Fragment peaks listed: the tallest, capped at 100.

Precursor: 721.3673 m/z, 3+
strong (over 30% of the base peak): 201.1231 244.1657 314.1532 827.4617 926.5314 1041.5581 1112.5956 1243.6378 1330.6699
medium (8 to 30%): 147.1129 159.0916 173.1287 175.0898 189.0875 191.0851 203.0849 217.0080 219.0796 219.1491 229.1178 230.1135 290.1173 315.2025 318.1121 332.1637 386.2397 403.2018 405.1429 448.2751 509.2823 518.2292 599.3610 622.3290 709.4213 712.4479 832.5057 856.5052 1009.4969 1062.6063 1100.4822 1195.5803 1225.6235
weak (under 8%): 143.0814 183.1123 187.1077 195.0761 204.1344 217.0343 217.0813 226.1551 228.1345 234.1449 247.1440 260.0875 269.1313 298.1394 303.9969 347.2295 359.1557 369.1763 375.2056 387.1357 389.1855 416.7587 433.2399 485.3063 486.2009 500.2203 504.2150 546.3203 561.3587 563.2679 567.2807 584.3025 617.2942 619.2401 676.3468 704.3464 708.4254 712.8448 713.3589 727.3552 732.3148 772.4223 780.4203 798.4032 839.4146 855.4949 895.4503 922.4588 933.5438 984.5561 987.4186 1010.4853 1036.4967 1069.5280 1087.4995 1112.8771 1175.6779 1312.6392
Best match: TQEMEPAEAIETPLLPHQK
P(correct): 90%
Modifications: none
Chemical formula: C94H152N24O32S
Explained intensity: 10%
Peak identities: y1 147.1129, y4 509.2823, y7 832.5057, y7++ 416.7587, y8 933.5438, y9 1062.6063, y10 1175.6779, y14++ 772.4223, b2 230.1135, b3 359.1557, b5 619.2401, b9 987.4186, b10 1100.4822

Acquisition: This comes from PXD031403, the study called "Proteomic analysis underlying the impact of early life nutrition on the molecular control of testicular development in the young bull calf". The sample was taken from Bos taurus. Experimental condition: material: testes parenchyma. Peptides were produced with trypsin as the protease. Acquisition details: instrument Q Exactive, fragmentation HCD.